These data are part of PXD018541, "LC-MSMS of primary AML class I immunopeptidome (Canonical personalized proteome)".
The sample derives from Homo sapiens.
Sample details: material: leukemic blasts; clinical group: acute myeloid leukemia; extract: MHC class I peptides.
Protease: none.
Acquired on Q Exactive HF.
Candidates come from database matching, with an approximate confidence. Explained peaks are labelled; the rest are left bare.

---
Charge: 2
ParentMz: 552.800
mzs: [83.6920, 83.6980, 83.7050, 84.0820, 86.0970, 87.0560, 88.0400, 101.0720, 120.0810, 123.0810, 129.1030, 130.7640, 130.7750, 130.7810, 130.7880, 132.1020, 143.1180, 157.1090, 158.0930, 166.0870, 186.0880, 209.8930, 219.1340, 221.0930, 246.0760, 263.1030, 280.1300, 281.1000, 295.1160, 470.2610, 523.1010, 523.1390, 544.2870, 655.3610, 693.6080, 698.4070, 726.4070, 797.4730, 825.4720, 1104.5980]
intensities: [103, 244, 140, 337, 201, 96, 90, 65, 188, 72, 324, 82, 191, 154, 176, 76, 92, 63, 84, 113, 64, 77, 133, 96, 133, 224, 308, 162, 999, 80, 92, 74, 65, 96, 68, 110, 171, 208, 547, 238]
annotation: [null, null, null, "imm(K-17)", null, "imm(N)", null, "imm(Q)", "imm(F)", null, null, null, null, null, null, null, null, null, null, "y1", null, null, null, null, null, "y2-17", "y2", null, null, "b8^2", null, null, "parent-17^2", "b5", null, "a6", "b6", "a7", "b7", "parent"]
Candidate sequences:
* RQKNQAVNF | 99%
Formula: C47H77N17O14; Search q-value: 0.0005; Protein match: Charged multivesicular body protein 1b (CHMP1B, Q7LBR1); Position in protein: 57-65; Organism: Homo sapiens; Precursor neutral mass: 1103.585 Da; Order not shown by the fragments: R1-Q5